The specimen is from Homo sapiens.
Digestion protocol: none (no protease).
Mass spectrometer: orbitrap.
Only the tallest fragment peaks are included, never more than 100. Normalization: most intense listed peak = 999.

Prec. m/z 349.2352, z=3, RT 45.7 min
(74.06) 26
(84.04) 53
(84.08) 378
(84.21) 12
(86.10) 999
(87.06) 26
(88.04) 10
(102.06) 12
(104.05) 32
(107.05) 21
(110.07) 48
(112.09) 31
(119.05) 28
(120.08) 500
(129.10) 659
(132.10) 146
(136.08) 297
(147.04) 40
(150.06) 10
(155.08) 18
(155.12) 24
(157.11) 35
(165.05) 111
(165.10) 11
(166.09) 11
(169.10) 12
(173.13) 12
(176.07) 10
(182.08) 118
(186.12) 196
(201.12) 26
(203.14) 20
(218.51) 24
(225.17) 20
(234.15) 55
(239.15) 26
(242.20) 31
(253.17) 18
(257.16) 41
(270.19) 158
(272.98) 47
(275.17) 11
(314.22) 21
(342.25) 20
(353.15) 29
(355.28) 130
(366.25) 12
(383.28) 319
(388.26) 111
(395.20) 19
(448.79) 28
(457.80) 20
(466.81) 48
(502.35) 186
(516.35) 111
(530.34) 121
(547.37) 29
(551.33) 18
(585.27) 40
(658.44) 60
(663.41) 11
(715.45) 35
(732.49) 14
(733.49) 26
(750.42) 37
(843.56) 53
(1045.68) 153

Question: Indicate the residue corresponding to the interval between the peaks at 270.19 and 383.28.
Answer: With a residue mass of 113.08, leucine or isoleucine (L/I) matches the gap of 113.09.

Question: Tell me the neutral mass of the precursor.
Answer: By the relation M = (m/z − 1.00728) × 3, M is 1044.684 Da.

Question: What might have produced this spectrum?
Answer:
#1 RLLFKGKAL - 99%

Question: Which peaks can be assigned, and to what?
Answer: y1 +L 132.10 | y2 +A 203.14 | y4 +GK 388.26 | y5 +K 516.35 | y6 +F 663.41 | b2 +RL 270.19 | b3 +L 383.28 | b4 +F 530.34 | b5 +K 658.44 | b7 +GK 843.56 | b8(2+) +A 457.80 | b2-NH3 253.17 | b3-NH3 366.25 | b4-NH3(2+) 257.16 | b8-H2O(2+) 448.79 | a2 242.20 | a3 355.28 | a4 502.35 | prec 1045.68 | int KG 186.12 | int KGK 314.22 | Imm-K-NH3 84.08 | Imm-L/I 86.10 | Imm-R-NH3 112.09 | Imm-F 120.08